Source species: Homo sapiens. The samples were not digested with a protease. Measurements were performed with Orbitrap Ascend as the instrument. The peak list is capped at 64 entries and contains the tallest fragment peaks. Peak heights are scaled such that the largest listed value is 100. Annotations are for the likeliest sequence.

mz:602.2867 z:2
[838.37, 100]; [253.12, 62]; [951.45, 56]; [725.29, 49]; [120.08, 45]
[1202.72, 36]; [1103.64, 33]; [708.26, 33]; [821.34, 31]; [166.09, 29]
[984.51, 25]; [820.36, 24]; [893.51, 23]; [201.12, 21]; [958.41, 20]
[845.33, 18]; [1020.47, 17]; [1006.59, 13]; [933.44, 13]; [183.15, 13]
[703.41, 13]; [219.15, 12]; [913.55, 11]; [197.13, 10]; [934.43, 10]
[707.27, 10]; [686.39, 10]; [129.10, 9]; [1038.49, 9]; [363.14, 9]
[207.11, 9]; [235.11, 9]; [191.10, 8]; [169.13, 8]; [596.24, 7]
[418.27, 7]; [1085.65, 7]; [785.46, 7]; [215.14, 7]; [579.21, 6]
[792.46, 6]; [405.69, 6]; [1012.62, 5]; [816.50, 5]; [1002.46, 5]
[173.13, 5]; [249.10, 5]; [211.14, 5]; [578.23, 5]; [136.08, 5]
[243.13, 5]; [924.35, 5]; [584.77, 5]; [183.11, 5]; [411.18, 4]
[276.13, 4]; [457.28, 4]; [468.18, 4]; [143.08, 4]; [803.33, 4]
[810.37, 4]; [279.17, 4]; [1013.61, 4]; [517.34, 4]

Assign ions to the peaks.
166.09 [y1], 253.12 [y2], 468.18 [b4], 596.24 [b5], 725.29 [b6], 363.14 [b6++], 838.37 [b7], 951.45 [b8], 1038.49 [b9], 235.11 [y2-H2O], 249.10 [b2-NH3], 578.23 [b5-H2O], 579.21 [b5-NH3], 707.27 [b6-H2O], 708.26 [b6-NH3], 820.36 [b7-H2O], 821.34 [b7-NH3], 411.18 [b7-NH3++], 933.44 [b8-H2O], 934.43 [b8-NH3], 1020.47 [b9-H2O], 810.37 [a7], 173.13 [int LS-CO], 183.11 [int LS-H2O], 201.12 [int LS], 215.14 [int EL-CO], 243.13 [int EL], 120.08 [imm(F)]

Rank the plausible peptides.
1. QHDSQELLSF (almost certain)

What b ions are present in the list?
b4, b5, b6, b7, b8 and b9.

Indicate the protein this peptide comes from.
Ubiquitin carboxyl-terminal hydrolase 11 (USP11, P51784), residues 398 to 407.